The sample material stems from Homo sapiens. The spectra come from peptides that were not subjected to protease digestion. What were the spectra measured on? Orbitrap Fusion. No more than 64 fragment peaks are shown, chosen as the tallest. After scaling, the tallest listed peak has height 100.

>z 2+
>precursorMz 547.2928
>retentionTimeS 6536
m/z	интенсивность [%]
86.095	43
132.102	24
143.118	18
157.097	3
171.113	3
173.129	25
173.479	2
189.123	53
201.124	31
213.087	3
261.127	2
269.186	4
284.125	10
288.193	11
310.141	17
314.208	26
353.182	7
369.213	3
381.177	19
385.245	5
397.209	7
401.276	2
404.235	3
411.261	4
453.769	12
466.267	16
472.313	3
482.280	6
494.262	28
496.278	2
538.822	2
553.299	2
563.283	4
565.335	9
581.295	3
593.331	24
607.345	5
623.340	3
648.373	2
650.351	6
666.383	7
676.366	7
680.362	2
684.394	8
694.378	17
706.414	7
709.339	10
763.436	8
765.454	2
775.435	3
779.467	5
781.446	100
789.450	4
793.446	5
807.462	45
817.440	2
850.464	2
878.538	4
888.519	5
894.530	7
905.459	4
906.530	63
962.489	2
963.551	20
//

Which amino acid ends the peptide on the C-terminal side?
Leucine or isoleucine (L/I).

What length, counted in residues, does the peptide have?
The peptide has 9 residues.

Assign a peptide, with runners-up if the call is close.
IM[Oxidation]WYVPVGI
How sure: very strong

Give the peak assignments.
m/z 86.095: immonium L/I
m/z 132.102: y_1
m/z 171.113: y_2-H2O
m/z 189.123: y_2
m/z 261.127: b_2
m/z 288.193: y_3
m/z 385.245: y_4
m/z 709.339: b_5
m/z 905.459: b_7
m/z 962.489: b_8
Another precursor seems to contribute: SLLPPDALVGL, 2+, precursor 547.83. Ions: b_2 201.124, b_3 314.208, y_4 401.276, b_4 411.261, y_5 472.313, b_6 623.340, y_7 684.394, b_7 694.378, y_8 781.446, b_8 807.462, y_9 894.530, b_9 906.530, b_10 963.551